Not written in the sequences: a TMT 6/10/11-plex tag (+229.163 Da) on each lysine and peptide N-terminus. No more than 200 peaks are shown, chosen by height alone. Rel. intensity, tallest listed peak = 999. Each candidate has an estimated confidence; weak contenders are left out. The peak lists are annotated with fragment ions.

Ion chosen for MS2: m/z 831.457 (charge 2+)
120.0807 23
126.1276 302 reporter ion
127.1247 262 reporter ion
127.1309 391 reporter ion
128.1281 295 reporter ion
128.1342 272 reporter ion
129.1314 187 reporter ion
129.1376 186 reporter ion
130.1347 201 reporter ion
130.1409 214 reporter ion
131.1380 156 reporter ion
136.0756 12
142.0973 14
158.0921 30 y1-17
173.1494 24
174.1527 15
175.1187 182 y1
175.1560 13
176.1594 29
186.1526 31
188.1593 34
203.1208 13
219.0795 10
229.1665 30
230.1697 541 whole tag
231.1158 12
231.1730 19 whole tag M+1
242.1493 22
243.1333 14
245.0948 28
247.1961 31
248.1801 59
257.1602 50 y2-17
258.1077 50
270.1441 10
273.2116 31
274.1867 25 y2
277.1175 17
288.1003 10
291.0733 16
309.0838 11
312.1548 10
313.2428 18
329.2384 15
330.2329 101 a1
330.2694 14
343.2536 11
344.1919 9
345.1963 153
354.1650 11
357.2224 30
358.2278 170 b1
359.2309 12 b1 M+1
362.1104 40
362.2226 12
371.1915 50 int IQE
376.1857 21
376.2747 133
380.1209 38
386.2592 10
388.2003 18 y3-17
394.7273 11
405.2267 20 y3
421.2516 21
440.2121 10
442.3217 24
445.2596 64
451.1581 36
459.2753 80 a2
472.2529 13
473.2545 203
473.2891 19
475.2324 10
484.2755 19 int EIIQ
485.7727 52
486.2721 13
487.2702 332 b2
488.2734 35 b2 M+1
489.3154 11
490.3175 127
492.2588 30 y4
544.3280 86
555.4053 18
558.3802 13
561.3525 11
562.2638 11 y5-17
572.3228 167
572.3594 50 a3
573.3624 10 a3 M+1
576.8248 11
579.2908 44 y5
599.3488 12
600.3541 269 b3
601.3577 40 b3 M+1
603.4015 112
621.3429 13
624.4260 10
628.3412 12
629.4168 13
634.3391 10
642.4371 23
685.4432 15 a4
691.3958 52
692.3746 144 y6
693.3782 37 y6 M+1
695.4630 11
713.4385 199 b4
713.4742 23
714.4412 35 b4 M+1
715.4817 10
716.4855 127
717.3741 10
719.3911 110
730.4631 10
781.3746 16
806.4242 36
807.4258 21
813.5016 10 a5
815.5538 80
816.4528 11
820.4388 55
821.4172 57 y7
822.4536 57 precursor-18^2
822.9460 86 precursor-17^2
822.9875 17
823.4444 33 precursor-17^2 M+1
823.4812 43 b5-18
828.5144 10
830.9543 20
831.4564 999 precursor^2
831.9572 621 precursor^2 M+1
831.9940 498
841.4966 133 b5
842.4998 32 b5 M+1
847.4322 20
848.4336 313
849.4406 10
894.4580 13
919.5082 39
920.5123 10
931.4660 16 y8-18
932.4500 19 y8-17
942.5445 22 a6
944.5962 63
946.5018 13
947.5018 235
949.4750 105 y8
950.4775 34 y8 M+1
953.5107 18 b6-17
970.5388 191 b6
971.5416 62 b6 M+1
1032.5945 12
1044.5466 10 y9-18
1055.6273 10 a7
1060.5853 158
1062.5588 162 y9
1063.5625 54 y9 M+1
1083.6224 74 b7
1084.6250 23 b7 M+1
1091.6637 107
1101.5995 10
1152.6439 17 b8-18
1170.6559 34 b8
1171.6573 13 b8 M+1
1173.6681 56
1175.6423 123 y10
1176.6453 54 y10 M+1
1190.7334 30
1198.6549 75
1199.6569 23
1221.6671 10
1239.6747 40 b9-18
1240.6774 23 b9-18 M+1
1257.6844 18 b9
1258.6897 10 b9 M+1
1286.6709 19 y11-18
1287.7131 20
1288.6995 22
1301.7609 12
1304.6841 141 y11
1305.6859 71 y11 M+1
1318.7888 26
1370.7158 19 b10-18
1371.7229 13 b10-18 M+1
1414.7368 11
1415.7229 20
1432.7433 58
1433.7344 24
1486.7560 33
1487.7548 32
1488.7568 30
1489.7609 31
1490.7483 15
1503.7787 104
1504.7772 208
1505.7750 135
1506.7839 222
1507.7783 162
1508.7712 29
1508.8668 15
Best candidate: QEIIQELSSMVR
How sure: almost certain
Alternatives: nothing close
PTMs: only the fixed ones | Calculated mass: 1660.9021 Da | Share of listed intensity explained: 60% | Backbone bonds with an ion: 11 of 11 | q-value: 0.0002 | Species: Drosophila melanogaster | Residues the ladder does not order: none
Further peaks fit a co-eluting peptide: DQVFEVLLNK/2 at m/z 832.00, with y1 376.2747, b2 473.2545, y2 490.3175, b3 572.3228, y3 603.4015, y4 716.4855, b4 719.3911, y5 815.5538, b5 848.4336, y6 944.5962, b6 947.5018, b7 1060.5853, y7 1091.6637, b8 1173.6681, y8 1190.7334, b9 1287.7131, y9 1318.7888

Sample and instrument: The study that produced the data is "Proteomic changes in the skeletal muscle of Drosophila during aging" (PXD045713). The specimen is from Drosophila melanogaster. Conditions of this sample: run type: fraction series; strain: w1118; material: thorax (skeletal muscle), male; mixed conditions: age 1 week and 8 weeks; fraction: 1. Proteolysis: trypsin. Mass spectrometer: Orbitrap Fusion. Fragmentation method: HCD.